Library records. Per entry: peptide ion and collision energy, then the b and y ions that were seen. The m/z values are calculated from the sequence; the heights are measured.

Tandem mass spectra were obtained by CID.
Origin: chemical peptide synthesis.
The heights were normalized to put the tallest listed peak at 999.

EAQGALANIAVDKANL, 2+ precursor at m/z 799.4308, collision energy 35
  productMz:246.145; height:60; ann:y2
  productMz:317.182; height:15; ann:y3
  productMz:329.146; height:25; ann:b3
  productMz:386.167; height:5; ann:b4
  productMz:422.250; height:2; ann:y8++
  productMz:445.277; height:66; ann:y4
  productMz:457.204; height:40; ann:b5
  productMz:479.272; height:2; ann:y9++
  productMz:560.304; height:297; ann:y5
  productMz:570.288; height:109; ann:b6
  productMz:571.332; height:96; ann:y11++
  productMz:606.851; height:11; ann:y12++
  productMz:635.362; height:4; ann:y13++
  productMz:641.325; height:165; ann:b7
  productMz:641.344; height:165; ann:b13++
  productMz:659.372; height:190; ann:y6
  productMz:676.862; height:217; ann:b14++
  productMz:699.391; height:140; ann:y14++
  productMz:730.409; height:283; ann:y7
  productMz:733.884; height:999; ann:b15++
  productMz:734.910; height:95; ann:y15++
  productMz:755.368; height:105; ann:b8
  productMz:843.493; height:77; ann:y8
  productMz:868.452; height:221; ann:b9
  productMz:939.489; height:153; ann:b10
  productMz:957.536; height:173; ann:y9
  productMz:1028.573; height:227; ann:y10
  productMz:1038.558; height:203; ann:b11
  productMz:1141.658; height:148; ann:y11
  productMz:1153.585; height:110; ann:b12
  productMz:1212.695; height:23; ann:y12
  productMz:1269.716; height:63; ann:y13
  productMz:1281.680; height:106; ann:b13
  productMz:1352.717; height:328; ann:b14
  productMz:1397.775; height:2; ann:y14
  productMz:1468.812; height:3; ann:y15

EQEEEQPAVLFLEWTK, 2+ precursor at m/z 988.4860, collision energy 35
  productMz:387.151; height:17; ann:b3
  productMz:434.240; height:48; ann:y3
  productMz:516.194; height:27; ann:b4
  productMz:518.297; height:17; ann:y8++
  productMz:563.282; height:71; ann:y4
  productMz:602.342; height:7; ann:y10++
  productMz:645.236; height:88; ann:b5
  productMz:666.372; height:28; ann:y11++
  productMz:676.366; height:127; ann:y5
  productMz:730.893; height:24; ann:y12++
  productMz:773.295; height:75; ann:b6
  productMz:795.414; height:56; ann:y13++
  productMz:823.435; height:180; ann:y6
  productMz:859.935; height:50; ann:y14++
  productMz:870.348; height:23; ann:b7
  productMz:936.519; height:402; ann:y7
  productMz:941.385; height:87; ann:b8
  productMz:1035.587; height:91; ann:y8
  productMz:1040.453; height:61; ann:b9
  productMz:1106.625; height:36; ann:y9
  productMz:1153.537; height:28; ann:b10
  productMz:1203.677; height:999; ann:y10
  productMz:1300.606; height:23; ann:b11
  productMz:1331.736; height:180; ann:y11
  productMz:1413.690; height:26; ann:b12
  productMz:1460.778; height:59; ann:y12
  productMz:1542.732; height:21; ann:b13
  productMz:1589.821; height:22; ann:y13
  productMz:1718.864; height:15; ann:y14
  productMz:1728.812; height:8; ann:b14
  productMz:1829.859; height:3; ann:b15

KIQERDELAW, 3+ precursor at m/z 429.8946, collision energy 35
  productMz:205.097; height:145; ann:y1
  productMz:242.186; height:1; ann:b2
  productMz:276.134; height:26; ann:y2
  productMz:328.198; height:1; ann:b5++
  productMz:370.245; height:1; ann:b3
  productMz:385.711; height:1; ann:b6++
  productMz:389.218; height:1; ann:y3
  productMz:395.198; height:1; ann:y6++
  productMz:450.233; height:5; ann:b7++
  productMz:499.287; height:1; ann:b4
  productMz:506.775; height:108; ann:b8++
  productMz:518.261; height:1; ann:y4
  productMz:542.293; height:999; ann:b9++
  productMz:580.291; height:12; ann:y9++
  productMz:633.288; height:1; ann:y5
  productMz:655.389; height:1; ann:b5
  productMz:770.416; height:1; ann:b6
  productMz:789.389; height:1; ann:y6
  productMz:899.458; height:1; ann:b7
  productMz:1012.542; height:1; ann:b8
  productMz:1083.579; height:1; ann:b9
  productMz:1159.574; height:1; ann:y9

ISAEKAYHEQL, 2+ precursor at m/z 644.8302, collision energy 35
  productMz:201.123; height:56; ann:b2
  productMz:260.160; height:69; ann:y2
  productMz:272.160; height:52; ann:b3
  productMz:389.203; height:57; ann:y3
  productMz:401.203; height:103; ann:b4
  productMz:444.732; height:29; ann:y7++
  productMz:450.732; height:76; ann:b8++
  productMz:509.254; height:37; ann:y8++
  productMz:515.254; height:203; ann:b9++
  productMz:526.262; height:306; ann:y4
  productMz:529.298; height:79; ann:b5
  productMz:544.772; height:418; ann:y9++
  productMz:579.283; height:999; ann:b10++
  productMz:588.288; height:865; ann:y10++
  productMz:600.335; height:137; ann:b6
  productMz:689.325; height:193; ann:y5
  productMz:760.362; height:306; ann:y6
  productMz:763.398; height:269; ann:b7
  productMz:888.457; height:252; ann:y7
  productMz:900.457; height:471; ann:b8
  productMz:1017.500; height:111; ann:y8
  productMz:1029.500; height:455; ann:b9
  productMz:1088.537; height:133; ann:y9
  productMz:1157.559; height:17; ann:b10
  productMz:1175.569; height:33; ann:y10

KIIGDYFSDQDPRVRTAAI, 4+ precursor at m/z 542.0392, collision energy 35
  productMz:178.139; height:1; ann:b3++
  productMz:203.139; height:3; ann:y2
  productMz:206.650; height:1; ann:b4++
  productMz:242.186; height:6; ann:b2
  productMz:262.836; height:1; ann:y7+++
  productMz:264.163; height:1; ann:b5++
  productMz:266.166; height:1; ann:y5++
  productMz:274.176; height:1; ann:y3
  productMz:295.187; height:1; ann:y8+++
  productMz:345.695; height:13; ann:b6++
  productMz:355.270; height:26; ann:b3
  productMz:375.224; height:1; ann:y4
  productMz:376.216; height:2; ann:y10+++
  productMz:412.292; height:4; ann:b4
  productMz:414.558; height:8; ann:y11+++
  productMz:419.229; height:68; ann:b7++
  productMz:462.745; height:60; ann:b8++
  productMz:492.592; height:159; ann:y13+++
  productMz:499.791; height:18; ann:y9++
  productMz:512.588; height:3; ann:b13+++
  productMz:520.258; height:19; ann:b9++
  productMz:527.319; height:63; ann:b5
  productMz:531.325; height:8; ann:y5
  productMz:545.611; height:1; ann:b14+++
  productMz:546.946; height:2; ann:y14+++
  productMz:563.820; height:51; ann:y10++
  productMz:584.288; height:9; ann:b10++
  productMz:585.288; height:7; ann:y15+++
  productMz:597.644; height:4; ann:b15+++
  productMz:621.333; height:189; ann:y11++
  productMz:630.393; height:7; ann:y6
  productMz:631.327; height:4; ann:b16+++
  productMz:641.801; height:262; ann:b11++
  productMz:641.990; height:262; ann:y17+++
  productMz:655.006; height:9; ann:b17+++
  productMz:664.849; height:999; ann:y12++
  productMz:678.685; height:46; ann:b18+++
  productMz:679.685; height:17; ann:y18+++
  productMz:690.328; height:223; ann:b12++
  productMz:690.382; height:223; ann:b6
  productMz:738.384; height:135; ann:y13++
  productMz:768.378; height:2; ann:b13++
  productMz:786.494; height:1; ann:y7
  productMz:817.912; height:1; ann:b14++
  productMz:837.451; height:49; ann:b7
  productMz:877.429; height:1; ann:y15++
  productMz:883.547; height:2; ann:y8
  productMz:905.940; height:1; ann:y16++
  productMz:924.483; height:4; ann:b8
  productMz:946.487; height:1; ann:b16++
  productMz:962.482; height:1; ann:y17++
  productMz:982.005; height:1; ann:b17++
  productMz:998.574; height:1; ann:y9
  productMz:1039.510; height:3; ann:b9
  productMz:1126.633; height:1; ann:y10
  productMz:1167.568; height:1; ann:b10